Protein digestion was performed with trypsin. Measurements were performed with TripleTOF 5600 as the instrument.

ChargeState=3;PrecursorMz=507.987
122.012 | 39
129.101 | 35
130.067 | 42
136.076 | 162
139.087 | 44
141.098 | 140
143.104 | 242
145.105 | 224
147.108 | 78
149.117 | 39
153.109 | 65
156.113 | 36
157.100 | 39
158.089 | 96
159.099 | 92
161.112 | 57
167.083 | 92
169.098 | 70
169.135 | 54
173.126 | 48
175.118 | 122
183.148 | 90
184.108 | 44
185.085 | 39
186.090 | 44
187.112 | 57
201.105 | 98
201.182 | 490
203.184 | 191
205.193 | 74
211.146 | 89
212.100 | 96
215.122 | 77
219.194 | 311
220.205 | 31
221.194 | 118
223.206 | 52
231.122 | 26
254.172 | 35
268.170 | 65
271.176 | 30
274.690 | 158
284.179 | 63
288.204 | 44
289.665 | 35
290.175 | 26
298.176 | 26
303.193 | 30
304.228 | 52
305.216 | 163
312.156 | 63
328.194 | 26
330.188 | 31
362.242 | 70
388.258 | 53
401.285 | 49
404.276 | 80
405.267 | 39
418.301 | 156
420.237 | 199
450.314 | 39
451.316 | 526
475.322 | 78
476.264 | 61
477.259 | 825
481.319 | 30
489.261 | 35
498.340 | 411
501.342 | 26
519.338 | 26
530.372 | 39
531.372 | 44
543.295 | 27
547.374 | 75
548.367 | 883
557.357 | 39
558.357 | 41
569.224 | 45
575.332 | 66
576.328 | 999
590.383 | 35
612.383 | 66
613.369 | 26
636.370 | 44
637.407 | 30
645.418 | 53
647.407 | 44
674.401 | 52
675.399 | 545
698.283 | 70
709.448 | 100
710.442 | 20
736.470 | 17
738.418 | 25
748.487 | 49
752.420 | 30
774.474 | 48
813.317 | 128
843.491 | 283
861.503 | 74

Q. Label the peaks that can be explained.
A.
451.316	y1
548.367	y2
274.690	y2²⁺
748.487	y4
477.259	b2
576.328	b3
675.399	b4
774.474	b5
861.503	b6
843.491	b6-H2O
647.407	a4
298.176	SLP internal

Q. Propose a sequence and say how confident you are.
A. (itraq8)-GDVVVSLPK(itraq8)
Match probability: 98%

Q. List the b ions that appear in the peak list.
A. b2, b3, b4, b5 and b6.